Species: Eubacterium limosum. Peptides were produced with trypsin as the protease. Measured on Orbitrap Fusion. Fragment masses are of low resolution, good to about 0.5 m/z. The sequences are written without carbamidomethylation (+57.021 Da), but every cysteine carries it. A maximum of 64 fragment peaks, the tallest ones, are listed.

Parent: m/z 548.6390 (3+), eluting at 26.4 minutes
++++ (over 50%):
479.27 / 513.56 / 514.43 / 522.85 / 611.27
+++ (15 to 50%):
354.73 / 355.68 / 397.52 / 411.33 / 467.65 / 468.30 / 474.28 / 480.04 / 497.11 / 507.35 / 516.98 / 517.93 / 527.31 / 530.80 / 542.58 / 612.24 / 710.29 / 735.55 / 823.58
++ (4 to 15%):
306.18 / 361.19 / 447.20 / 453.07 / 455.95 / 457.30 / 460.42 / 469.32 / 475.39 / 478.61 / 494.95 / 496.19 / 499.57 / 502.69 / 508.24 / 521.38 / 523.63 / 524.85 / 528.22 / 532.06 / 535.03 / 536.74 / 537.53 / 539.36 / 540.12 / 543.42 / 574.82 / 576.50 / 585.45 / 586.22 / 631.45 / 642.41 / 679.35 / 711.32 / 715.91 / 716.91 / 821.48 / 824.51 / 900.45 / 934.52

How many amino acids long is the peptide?
It contains 15 residues.

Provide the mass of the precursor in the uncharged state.
M = (m/z − 1.00728) × 3 = 1642.895 Da.

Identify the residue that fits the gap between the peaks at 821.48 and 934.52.
The spacing comes out at 113.04. That corresponds to leucine or isoleucine (L/I), residue mass 113.08.

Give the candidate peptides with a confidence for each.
{"GRPADNPLIVHIADR": "99%"}

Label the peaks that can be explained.
306.18 b6++ or y5++
354.73 b7++
361.19 y3
411.33 b8++
467.65 b9++
474.28 y4
475.39 y4 isotope
479.27 b5-H2O
497.11 b5
611.27 y5 or b6
642.41 b12++
710.29 y6
711.32 y6 isotope
715.91 y13++
735.55 b14++
821.48 b8
823.58 y7
824.51 y7 isotope
934.52 b9

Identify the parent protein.
Threonylcarbamoyl-AMP synthase (B2M23_05940, A0AAC9QSV1), residues 59 to 73; number of other genes with the same peptide: 2.

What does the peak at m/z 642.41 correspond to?
m/z 642.41 = b12++; the first 12 residues (GRPADNPLIVHI), charge 2+.

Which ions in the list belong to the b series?
b5, b7, b8, b9, b12 and b14.